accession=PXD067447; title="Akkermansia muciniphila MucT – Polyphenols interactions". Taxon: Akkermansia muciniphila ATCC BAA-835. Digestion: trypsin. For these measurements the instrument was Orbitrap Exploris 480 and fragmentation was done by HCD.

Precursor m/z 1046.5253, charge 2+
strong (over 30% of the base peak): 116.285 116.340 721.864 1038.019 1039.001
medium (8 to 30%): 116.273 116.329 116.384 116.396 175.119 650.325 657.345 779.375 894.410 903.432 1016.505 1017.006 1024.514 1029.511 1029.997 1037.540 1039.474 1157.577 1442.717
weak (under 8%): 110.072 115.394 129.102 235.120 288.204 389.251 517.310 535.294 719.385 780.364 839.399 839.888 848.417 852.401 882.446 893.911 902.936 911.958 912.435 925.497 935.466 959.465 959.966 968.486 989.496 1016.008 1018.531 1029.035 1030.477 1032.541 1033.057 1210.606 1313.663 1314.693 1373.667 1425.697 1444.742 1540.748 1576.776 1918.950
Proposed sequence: VGIGAHDERGAFYAMQTLR
Match probability: 99%
Modifications: none
Chemical formula: C91H142N28O27S
Theoretical neutral mass: 2091.0320 Da
Explained intensity: 52%
Bonds covered: 12 of 18
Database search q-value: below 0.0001
Precursor neutral mass: 2091.036 Da
Peaks accounted for:
Imm-H 110.072
a2 129.102
y1 175.119
y2 288.204
y3 389.251
y4 517.310
b6 535.294
b7 650.325
y11++ 657.345
y6 719.385
y12++ 721.864
b8 779.375
y14-NH3++ 839.399
b16++ 852.401
y7 882.446
b17-H2O++ 893.911
b17-NH3++ 894.410
b17++ 902.936
y16-NH3++ 903.432
b9 935.466
b18++ 959.465
y17-NH3++ 959.966
y17++ 968.486
y8 1029.511
parent-NH3++ 1038.019
y10 1157.577
b12 1210.606
y11 1313.663
b13 1373.667
y12-NH3 1425.697
y12 1442.717
y13-NH3 1540.748
y17-NH3 1918.950